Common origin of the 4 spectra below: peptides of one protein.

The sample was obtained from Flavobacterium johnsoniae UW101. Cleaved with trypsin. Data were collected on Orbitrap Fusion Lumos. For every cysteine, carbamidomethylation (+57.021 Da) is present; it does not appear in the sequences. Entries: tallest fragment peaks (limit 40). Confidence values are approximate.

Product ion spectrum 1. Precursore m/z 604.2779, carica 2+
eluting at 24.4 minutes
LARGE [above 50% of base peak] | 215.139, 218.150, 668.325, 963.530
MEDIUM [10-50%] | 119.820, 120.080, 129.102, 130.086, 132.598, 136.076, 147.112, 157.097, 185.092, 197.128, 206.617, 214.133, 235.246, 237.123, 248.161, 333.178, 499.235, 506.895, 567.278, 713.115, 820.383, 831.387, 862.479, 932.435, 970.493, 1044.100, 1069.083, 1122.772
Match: SSTTYTFSN[Deamidated]AK
Reliability: 99%
Alternative assignments: none
Annotation:
m/z 668.33: y6
m/z 218.15: y2
m/z 932.44: y8
m/z 129.10: y1-H2O
m/z 831.39: y7
m/z 567.28: y5
m/z 333.18: y3
m/z 147.11: y1
m/z 136.08: immonium Y
m/z 120.08: immonium F
m/z 130.09: y1-NH3

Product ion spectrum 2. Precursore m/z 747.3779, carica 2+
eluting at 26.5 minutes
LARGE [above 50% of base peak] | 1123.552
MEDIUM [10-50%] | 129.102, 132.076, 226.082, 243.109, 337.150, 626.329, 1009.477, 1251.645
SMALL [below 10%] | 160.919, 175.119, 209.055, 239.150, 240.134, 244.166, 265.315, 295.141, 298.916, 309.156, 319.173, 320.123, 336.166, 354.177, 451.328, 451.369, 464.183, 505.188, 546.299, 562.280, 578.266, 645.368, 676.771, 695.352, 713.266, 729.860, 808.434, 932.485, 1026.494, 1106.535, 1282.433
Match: NQKPW[Dioxidation]YVNIGSR
Reliability: 90%
Alternative assignments: none
Annotation:
m/z 1123.55: y9
m/z 243.11: b2
m/z 1251.65: y10
m/z 1009.48: y8-NH3
m/z 226.08: b2-NH3
m/z 626.33: y10^2
m/z 1026.49: y8
m/z 808.43: y7
m/z 562.28: y9^2
m/z 175.12: y1
m/z 645.37: y6
m/z 1106.54: y9-NH3
m/z 546.30: y5
m/z 354.18: b3-NH3
m/z 319.17: y3

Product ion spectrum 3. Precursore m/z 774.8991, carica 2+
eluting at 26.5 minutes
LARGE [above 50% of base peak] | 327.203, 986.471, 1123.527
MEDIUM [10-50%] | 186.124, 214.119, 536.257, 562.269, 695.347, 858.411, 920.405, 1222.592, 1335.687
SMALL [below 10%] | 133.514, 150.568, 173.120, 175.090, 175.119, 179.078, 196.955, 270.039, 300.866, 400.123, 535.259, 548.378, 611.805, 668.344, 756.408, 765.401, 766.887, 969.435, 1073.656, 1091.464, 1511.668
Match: NVLVHQYGFQTSR
Reliability: 99%
Alternative assignments: none
Annotation:
m/z 1123.53: y9
m/z 986.47: y8
m/z 327.20: b3
m/z 858.41: y7
m/z 214.12: b2
m/z 562.27: y9^2
m/z 186.12: a2
m/z 1222.59: y10
m/z 1335.69: y11
m/z 695.35: y6
m/z 611.81: y10^2
m/z 175.12: y1
m/z 668.34: y11^2
m/z 969.44: y8-NH3

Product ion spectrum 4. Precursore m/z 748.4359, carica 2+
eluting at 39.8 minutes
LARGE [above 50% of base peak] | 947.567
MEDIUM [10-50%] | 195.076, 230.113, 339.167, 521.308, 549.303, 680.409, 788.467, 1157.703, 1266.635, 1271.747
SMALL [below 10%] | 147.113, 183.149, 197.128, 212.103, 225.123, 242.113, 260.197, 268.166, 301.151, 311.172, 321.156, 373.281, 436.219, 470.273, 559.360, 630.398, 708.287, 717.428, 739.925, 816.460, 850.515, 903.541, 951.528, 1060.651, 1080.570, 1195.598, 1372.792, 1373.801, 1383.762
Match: [Delta:H(2)C(2)]-PTNPIPAVPIPTPR
Reliability: 90%
Alternative assignments: none
Annotation:
m/z 947.57: y9
m/z 549.30: b5
m/z 1157.70: y11
m/z 339.17: b3
m/z 680.41: y6
m/z 1271.75: y12
m/z 788.47: a8
m/z 521.31: a5
m/z 197.13: a2
m/z 225.12: b2
m/z 436.22: b4
m/z 816.46: b8
m/z 1060.65: y10
m/z 739.93: precursor-NH3^2
m/z 212.10: int NP
m/z 321.16: b3-H2O
m/z 268.17: int PAV
m/z 470.27: y4
m/z 850.52: y8
m/z 1373.80: y13 13C
m/z 1372.79: y13
m/z 311.17: a3

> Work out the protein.
Uncharacterized protein (Fjoh_2059, A5FI83).